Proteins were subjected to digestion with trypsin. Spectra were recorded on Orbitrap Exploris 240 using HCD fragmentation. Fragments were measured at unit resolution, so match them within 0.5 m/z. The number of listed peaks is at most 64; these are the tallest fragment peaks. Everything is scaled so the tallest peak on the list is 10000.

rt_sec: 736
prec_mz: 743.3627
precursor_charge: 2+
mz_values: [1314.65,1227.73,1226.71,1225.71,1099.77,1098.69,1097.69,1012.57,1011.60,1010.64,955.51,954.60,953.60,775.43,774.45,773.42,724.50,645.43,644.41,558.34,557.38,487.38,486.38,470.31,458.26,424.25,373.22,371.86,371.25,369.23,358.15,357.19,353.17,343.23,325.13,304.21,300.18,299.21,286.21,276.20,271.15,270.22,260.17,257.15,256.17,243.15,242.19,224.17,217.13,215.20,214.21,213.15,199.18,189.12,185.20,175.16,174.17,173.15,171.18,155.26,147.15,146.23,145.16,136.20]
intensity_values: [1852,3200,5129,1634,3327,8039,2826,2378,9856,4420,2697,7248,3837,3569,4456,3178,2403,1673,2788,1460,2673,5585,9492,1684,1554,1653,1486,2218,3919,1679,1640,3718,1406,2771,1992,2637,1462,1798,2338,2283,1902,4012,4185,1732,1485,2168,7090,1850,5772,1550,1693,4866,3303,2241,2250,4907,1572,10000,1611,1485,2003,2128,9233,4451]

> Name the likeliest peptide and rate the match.
- TASESGPDPSAPITR (99%)

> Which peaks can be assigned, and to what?
  145.16 a2
  155.26 b2-H2O
  173.15 b2
  175.16 y1
  242.19 b3-H2O
  260.17 b3
  276.20 y2
  371.25 b4-H2O or y7++
  458.26 b5-H2O
  486.38 y4
  557.38 y5
  644.41 y6
  724.50 y7-NH3
  953.60 y9
  1010.64 y10
  1097.69 y11
  1226.71 y12
  1227.73 y12 13C